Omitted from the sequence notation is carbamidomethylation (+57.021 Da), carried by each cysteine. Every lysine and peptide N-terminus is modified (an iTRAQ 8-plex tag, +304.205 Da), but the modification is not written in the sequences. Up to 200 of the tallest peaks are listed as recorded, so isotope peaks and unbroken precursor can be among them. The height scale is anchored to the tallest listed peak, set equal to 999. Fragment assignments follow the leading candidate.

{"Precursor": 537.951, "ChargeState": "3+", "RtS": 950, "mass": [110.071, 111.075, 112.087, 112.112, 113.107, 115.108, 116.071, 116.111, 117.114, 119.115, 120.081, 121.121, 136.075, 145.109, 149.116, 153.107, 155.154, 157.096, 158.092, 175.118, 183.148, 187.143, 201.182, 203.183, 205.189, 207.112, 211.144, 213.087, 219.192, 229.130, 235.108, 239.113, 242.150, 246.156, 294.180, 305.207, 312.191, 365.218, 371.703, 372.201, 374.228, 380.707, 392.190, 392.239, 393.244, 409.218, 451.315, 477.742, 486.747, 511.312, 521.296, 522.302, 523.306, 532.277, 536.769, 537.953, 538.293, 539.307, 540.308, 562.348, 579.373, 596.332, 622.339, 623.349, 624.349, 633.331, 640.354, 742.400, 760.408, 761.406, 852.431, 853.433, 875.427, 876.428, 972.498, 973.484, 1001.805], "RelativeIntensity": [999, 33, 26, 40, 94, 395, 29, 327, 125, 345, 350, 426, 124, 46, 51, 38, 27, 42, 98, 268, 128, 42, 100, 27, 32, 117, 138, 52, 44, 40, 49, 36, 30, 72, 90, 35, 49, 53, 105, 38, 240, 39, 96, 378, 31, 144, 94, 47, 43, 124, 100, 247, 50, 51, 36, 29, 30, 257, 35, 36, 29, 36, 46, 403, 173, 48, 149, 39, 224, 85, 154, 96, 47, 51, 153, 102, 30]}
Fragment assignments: none made
Candidates, best first: none found
Measured neutral mass: 1610.831 Da

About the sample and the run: Protein cleavage by trypsin. Which instrument? Q Exactive.